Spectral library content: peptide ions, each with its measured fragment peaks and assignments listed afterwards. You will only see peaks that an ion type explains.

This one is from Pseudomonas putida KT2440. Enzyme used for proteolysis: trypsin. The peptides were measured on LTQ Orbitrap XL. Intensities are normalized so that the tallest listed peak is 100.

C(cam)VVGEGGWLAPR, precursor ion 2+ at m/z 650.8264
-----
133.043 4 (a1)
141.102 3 (AP-28 internal)
169.097 6 (AP internal)
175.119 12 (y1)
232.111 100 (a2)
260.106 54 (b2)
272.172 11 (y2)
343.208 7 (y3)
359.173 8 (b3)
756.415 23 (y7)
885.456 5 (y8)
942.477 49 (y9)
1041.544 52 (y10)
-----
Posterior probability: 99%